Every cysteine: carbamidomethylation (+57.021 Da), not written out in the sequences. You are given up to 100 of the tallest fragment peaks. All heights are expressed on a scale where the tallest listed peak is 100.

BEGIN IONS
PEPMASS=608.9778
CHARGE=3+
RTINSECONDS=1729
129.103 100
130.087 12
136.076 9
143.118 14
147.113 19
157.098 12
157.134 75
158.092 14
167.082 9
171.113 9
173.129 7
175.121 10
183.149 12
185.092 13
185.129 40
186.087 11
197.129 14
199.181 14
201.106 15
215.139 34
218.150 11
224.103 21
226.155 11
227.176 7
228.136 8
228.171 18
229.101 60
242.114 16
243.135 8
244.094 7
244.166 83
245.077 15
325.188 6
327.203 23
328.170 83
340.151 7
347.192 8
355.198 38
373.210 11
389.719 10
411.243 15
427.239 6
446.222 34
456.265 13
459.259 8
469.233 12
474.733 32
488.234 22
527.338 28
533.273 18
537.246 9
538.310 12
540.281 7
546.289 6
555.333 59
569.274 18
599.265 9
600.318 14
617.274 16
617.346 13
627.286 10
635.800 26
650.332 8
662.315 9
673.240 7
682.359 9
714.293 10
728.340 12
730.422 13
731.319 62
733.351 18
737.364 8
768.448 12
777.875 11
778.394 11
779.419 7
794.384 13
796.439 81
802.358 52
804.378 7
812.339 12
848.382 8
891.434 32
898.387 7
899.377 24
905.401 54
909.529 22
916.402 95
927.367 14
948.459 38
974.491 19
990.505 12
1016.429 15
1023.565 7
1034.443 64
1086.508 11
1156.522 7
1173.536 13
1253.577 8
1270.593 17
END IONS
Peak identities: 147.113 -> y1, 244.166 -> y2, 373.210 -> y3, 488.234 -> y4, 617.274 -> y5, 731.319 -> y6, 802.358 -> y7, 916.402 -> y8, 1086.508 -> y10, 1173.536 -> y11, 1270.593 -> y12, 635.800 -> y12^2, 228.171 -> b2, 456.265 -> b4, 555.333 -> b5, 796.439 -> b8, 909.529 -> b9, 1023.565 -> b10, 129.103 -> y1-H2O, 130.087 -> y1-NH3, 226.155 -> y2-H2O, 355.198 -> y3-H2O, 599.265 -> y5-H2O, 714.293 -> y6-NH3, 898.387 -> y8-H2O, 899.377 -> y8-NH3, 1156.522 -> y11-NH3, 1253.577 -> y12-NH3, 627.286 -> y12-NH3^2, 538.310 -> b5-NH3, 779.419 -> b8-NH3, 389.719 -> b8-H2O^2, 527.338 -> a5, 768.448 -> a8, 224.103 -> int. PSG-H2O, 242.114 -> int. PSG, 328.170 -> int. VPM, 427.239 -> int. VPMV, 540.281 -> int. PSGINA, 569.274 -> int. PMVPSG
Best match: KVPMVPSGINANEDEPK (secure, 99%)
Modifications: none
Chemical formula: C78H129N21O27S
Calculated mass: 1823.9087 Da
Intensity explained: 51%
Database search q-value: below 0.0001
From protein: Inclusion body protein (GPY51_22950, A0A6L9JX69)
Residues: 131-147
Species: Photorhabdus laumondii
Order not shown by the fragments: K1-V2, P3-M4
Probably mixed in: ALEGDAEWEAK/2 at m/z 609.79, with 185.129 -> b2, 218.150 -> y2, 347.192 -> y3, 533.273 -> y4, 662.315 -> y5, 733.351 -> y6, 848.382 -> y7, 905.401 -> y8, 1034.443 -> y9

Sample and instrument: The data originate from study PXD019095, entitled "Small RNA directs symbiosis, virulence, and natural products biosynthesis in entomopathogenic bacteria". The biological source of the sample is Photorhabdus laumondii. Cell pellets lysed in deoxycholate buffer, reduced with TCEP, alkylated with chloroacetamide, trypsin digested, desalted on C18 spin columns; nanoLC C18 30 min gradient on Q Exactive Plus, label-free quantification. The peptides result from digestion with trypsin.